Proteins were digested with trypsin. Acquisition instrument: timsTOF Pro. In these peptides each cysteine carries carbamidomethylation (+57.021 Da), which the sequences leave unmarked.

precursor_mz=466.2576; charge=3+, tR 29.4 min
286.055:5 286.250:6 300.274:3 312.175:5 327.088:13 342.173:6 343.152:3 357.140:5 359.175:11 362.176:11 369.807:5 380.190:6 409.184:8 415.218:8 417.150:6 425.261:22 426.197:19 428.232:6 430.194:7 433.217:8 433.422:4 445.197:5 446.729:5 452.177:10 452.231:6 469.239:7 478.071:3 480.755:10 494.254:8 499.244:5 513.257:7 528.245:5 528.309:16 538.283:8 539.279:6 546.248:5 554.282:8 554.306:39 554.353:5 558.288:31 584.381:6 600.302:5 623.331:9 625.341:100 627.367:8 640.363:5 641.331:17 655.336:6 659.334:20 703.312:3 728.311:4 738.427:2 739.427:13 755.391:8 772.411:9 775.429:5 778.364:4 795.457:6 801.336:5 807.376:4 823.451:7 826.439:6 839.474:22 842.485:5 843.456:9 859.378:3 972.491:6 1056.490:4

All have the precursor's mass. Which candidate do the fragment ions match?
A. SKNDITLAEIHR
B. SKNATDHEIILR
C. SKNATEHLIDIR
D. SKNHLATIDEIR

(A)

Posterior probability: 0.99
Peak annotations: y2 312.18 | y3 425.26 | y4 554.31 | y5 625.34 | y6 738.43 | y7 839.47 | b4 445.20 | b5 558.29 | b6 659.33 | b7 772.41 | b8 843.46 | b9 972.49 | b6-H2O 641.33 | b7-NH3 755.39 | b8-NH3 826.44 | EIH internal 380.19 | TLAE internal 415.22